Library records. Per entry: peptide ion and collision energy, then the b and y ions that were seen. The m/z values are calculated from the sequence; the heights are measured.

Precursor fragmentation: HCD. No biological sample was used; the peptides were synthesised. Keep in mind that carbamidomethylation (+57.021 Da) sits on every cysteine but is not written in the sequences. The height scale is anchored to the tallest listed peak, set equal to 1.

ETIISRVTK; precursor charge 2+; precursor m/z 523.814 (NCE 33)
147.113 0.120 = y1+
231.098 0.230 = b2+
248.160 0.100 = y2+
344.182 0.070 = b3+
347.229 0.020 = y3+
352.227 0.110 = y6++
408.769 0.200 = y7++
459.293 0.130 = y8++
503.330 0.080 = y4+
590.362 0.810 = y5+
700.399 0.050 = b6+
703.446 1.000 = y6+
816.530 0.440 = y7+
900.515 0.060 = b8+
917.578 0.040 = y8+

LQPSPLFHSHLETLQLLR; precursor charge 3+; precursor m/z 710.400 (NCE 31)
175.119 0.070 = y1+
242.150 0.350 = b2+
401.287 0.020 = y3+
529.346 0.030 = y4+
561.835 0.030 = y9++
605.351 0.020 = y10++
642.430 0.030 = y5+
673.881 0.120 = y11++
743.477 0.070 = y6+
747.415 0.130 = y12++
803.957 0.050 = y13++
852.483 0.590 = y14++
872.520 0.100 = y7+
895.999 0.170 = y15++
944.526 1.000 = y16++
985.604 0.090 = y8+
1122.663 0.120 = y9+
1209.695 0.180 = y10+
1346.754 0.130 = y11+
1493.822 0.040 = y12+

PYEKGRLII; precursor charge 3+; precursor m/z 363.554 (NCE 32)
132.102 0.600 = y1+
245.186 0.053 = y2+
261.123 0.347 = b2+
350.247 0.095 = y6++
366.195 1.000 = b6++
390.166 0.116 = b3+
414.769 0.021 = y7++
422.737 0.242 = b7++
479.279 0.063 = b8++
496.300 0.084 = y8++
514.371 0.042 = y4+
518.261 0.021 = b4+
571.393 0.642 = y5+
699.488 0.695 = y6+
731.383 0.179 = b6+
828.530 0.337 = y7+
844.468 0.105 = b7+

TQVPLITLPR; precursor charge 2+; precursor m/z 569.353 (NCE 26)
230.114 0.680 = b2+
272.172 0.020 = y2+
329.182 0.300 = b3+
385.256 0.010 = y3+
405.266 0.120 = y7++
454.800 0.080 = y8++
486.303 0.040 = y4+
599.388 0.040 = y5+
712.472 0.020 = y6+
809.524 1.000 = y7+
908.593 0.210 = y8+

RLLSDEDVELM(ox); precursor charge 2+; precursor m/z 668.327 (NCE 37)
166.053 0.820 = y1+
270.192 0.020 = b2+
279.137 0.320 = y2+
383.277 0.040 = b3+
470.309 0.020 = b4+
585.336 0.230 = b5+
714.378 0.070 = b6+
829.405 1.000 = b7+
928.473 0.190 = b8+
1057.516 0.650 = b9+
1170.600 0.060 = b10+

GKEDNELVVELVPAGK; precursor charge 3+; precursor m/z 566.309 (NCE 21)
186.124 0.070 = b2+
204.134 0.030 = y2+
292.692 0.020 = y6++
337.143 0.030 = b6++
357.213 0.040 = y7++
372.224 0.780 = y4+
393.685 0.160 = b7++
406.747 0.550 = y8++
443.219 0.250 = b8++
456.282 0.090 = y9++
471.293 0.480 = y5+
492.753 0.190 = b9++
557.275 0.290 = b10++
584.377 0.720 = y6+
613.817 0.210 = b11++
663.351 0.040 = b12++
673.279 0.200 = b6+
713.419 0.920 = y7+
786.363 0.560 = b7+
812.488 0.810 = y8+
885.431 1.000 = b8+
911.556 0.180 = y9+
984.500 0.190 = b9+
1113.542 0.170 = b10+
1226.626 0.050 = b11+

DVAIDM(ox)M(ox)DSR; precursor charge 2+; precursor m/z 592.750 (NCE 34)
175.119 0.050 = y1+
215.103 1.000 = b2+
262.151 0.330 = y2+
286.140 0.520 = b3+
336.128 0.040 = y5++
377.178 0.080 = y3+
393.641 0.090 = y6++
450.184 0.060 = y7++
485.702 0.020 = y8++
524.213 0.080 = y4+
671.249 0.140 = y5+
786.276 0.570 = y6+
899.360 0.160 = y7+
970.397 0.180 = y8+

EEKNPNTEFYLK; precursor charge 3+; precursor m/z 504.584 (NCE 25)
147.113 0.294 = y1+
259.092 0.029 = b2+
260.197 0.235 = y2+
285.668 0.088 = y4++
400.713 0.118 = y6++
423.260 0.294 = y3+
501.230 0.088 = b4+
506.261 0.647 = y8++
570.329 1.000 = y4+
627.330 0.294 = y10++
691.851 0.059 = y11++
699.371 0.471 = y5+
800.419 0.618 = y6+
914.462 0.059 = y7+

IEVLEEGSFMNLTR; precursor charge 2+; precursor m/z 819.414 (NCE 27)
175.119 0.160 = y1+
243.134 1.000 = b2+
276.167 0.130 = y2+
342.202 0.680 = b3+
389.251 0.150 = y3+
455.286 0.140 = b4+
503.294 0.120 = y4+
584.329 0.150 = b5+
634.334 0.120 = y5+
698.350 0.100 = y12++
781.403 0.140 = y6+
868.435 0.130 = y7+
925.456 0.440 = y8+
1054.499 0.430 = y9+
1183.541 0.290 = y10+
1296.625 0.320 = y11+

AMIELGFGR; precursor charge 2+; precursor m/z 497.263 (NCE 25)
175.119 0.020 = y1+
203.085 0.640 = b2+
232.140 0.050 = y2+
316.169 0.180 = b3+
379.209 0.090 = y3+
396.224 0.310 = y7++
436.230 0.780 = y4+
445.212 0.220 = b4+
461.744 0.050 = y8++
549.314 0.730 = y5+
558.296 0.050 = b5+
615.317 0.010 = b6+
678.357 1.000 = y6+
791.441 0.910 = y7+
922.482 0.020 = y8+